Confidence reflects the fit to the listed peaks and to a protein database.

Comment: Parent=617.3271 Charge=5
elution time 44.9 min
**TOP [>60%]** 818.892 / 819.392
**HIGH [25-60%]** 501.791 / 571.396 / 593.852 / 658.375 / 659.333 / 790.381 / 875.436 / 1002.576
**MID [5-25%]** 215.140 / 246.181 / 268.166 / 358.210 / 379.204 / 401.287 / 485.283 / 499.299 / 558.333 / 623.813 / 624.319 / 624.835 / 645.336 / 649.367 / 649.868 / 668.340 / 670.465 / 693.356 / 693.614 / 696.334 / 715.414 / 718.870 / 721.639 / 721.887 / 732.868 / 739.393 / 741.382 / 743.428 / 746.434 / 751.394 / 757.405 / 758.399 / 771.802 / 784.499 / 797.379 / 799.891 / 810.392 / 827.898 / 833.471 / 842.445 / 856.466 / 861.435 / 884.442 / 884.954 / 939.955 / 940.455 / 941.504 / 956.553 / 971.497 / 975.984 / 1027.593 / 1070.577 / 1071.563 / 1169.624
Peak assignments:
246.181 y2
501.791 y8++
558.333 y9++
593.852 y10++
623.813 b11-H2O++
624.319 b11-H2O++ 13C
649.367 y11-H2O++
649.868 y11-NH3++
658.375 y11++
659.333 b12-H2O++
668.340 b12++
696.334 b6-H2O
732.868 b13-H2O++
743.428 y13++
757.405 internal PQRFEV
790.381 b14-H2O++
818.892 b15-H2O++
819.392 b15-NH3++
827.898 b15++
875.436 b16-H2O++
884.442 b16++
939.955 b17-H2O++
940.455 b17-H2O++ 13C
1002.576 y8
Assignment: EALDREPERPAAFDGLEALPQRFEVVK
How sure: highly likely, 90%
Molecular formula: C137H216N38O43 | Calculated monoisotopic mass: 3081.5883 Da | Error: +3.5 ppm | Matched intensity: 63% | Cleavages seen: 8 of 26 | Stretches of unproven order: E1-A12, F13-D14, P20-V25, V26-K27

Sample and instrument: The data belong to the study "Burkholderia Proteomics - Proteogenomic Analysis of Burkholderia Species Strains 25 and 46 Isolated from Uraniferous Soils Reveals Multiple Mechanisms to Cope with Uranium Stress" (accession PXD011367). The biological material was derived from Burkholderia sp. H5.7(2011). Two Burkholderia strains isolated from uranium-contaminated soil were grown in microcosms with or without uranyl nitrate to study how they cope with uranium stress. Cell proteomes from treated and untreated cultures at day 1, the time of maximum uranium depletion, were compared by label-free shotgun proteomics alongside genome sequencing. Conditions of this sample: strain: SRS-46; genome: SAMN08567954; material: cells; treatment: untreated (no uranium); dose: 0 µM uranium; time: 1 day; medium: 4 M medium with 0.04% yeast extract. The protein sample was treated with trypsin for digestion. Spectra from Q Exactive.